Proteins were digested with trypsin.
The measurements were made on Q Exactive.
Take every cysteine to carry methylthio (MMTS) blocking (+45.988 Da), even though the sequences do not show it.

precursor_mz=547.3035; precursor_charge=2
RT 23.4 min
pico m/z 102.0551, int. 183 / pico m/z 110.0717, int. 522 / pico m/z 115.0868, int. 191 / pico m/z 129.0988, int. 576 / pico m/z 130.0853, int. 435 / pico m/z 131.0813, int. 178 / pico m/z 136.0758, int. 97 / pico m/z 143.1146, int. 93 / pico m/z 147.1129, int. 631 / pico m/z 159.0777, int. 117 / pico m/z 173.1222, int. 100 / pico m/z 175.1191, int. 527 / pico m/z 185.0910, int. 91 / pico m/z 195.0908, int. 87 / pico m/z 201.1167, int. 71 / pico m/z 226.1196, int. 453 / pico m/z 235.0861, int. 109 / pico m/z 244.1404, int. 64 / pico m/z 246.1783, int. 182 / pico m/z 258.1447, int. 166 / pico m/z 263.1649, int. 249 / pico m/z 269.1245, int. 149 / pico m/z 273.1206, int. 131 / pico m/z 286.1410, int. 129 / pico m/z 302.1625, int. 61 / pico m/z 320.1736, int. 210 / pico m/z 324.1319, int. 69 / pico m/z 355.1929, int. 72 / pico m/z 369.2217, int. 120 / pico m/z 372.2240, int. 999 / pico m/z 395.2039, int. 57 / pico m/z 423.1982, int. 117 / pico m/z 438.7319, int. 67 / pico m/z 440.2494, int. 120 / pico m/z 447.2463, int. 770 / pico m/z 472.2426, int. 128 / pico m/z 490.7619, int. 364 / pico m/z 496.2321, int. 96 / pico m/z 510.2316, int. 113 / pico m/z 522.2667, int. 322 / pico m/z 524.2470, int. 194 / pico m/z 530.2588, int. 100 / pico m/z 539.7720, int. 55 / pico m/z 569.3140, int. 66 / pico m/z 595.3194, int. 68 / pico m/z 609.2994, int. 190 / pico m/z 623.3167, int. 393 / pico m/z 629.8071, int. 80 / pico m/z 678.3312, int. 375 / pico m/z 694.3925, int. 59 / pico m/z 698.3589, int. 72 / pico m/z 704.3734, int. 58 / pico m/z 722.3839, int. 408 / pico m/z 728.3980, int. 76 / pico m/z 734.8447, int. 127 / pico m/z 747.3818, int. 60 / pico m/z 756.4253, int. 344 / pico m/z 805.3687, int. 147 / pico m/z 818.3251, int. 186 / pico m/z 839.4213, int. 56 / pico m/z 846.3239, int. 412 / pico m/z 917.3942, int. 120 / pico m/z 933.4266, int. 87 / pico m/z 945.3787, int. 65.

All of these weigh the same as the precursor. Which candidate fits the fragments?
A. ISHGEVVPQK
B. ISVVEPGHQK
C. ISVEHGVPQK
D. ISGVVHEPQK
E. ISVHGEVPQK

It is A, ISHGEVVPQK.

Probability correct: 99%
Marked peaks:
immonium E 102.0551
immonium H 110.0717
y1-NH3 130.0853
y1 147.1129
internal PQ 226.1196
y2-NH3 258.1447
internal GEV 286.1410
b3-H2O 320.1736
internal HGE 324.1319
y3 372.2240
b4 395.2039
internal HGEV 423.1982
y8-NH3^2 438.7319
y8^2 447.2463
y9^2 490.7619
b5 524.2470
a6 595.3194
b6 623.3167
a7 694.3925
b7-H2O 704.3734
b7 722.3839
y7 756.4253